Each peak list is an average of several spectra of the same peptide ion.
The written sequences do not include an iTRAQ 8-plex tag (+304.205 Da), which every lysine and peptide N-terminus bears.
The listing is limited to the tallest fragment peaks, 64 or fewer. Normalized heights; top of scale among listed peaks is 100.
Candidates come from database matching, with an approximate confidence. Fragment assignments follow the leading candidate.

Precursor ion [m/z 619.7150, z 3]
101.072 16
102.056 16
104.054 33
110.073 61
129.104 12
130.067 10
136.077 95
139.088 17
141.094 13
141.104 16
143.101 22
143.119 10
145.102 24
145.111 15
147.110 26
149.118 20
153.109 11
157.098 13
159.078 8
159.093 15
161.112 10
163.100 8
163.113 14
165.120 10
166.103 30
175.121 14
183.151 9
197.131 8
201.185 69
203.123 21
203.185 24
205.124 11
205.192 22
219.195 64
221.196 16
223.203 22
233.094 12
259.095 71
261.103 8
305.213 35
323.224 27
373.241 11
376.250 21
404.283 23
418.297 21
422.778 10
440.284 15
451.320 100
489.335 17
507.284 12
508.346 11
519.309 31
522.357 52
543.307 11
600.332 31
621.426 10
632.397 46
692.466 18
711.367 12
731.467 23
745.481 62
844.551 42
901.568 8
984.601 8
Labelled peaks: y1 451.320; immonium Y 136.077; b4 745.481; y2 522.357; b3 632.397; b5 844.551; whole tag 305.213; b2 519.309; b1 404.283; y4 692.466
Best match: VDLLVYSAGIAK, 99%
Modifications: only the fixed ones
Formula: C72[13C]14H145N19[15N]2O23
Protein: Sorbitol-6-phosphate 2-dehydrogenase (srlD, P05707)

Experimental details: Material from Escherichia coli was analysed. Spectra were acquired by HCD fragmentation.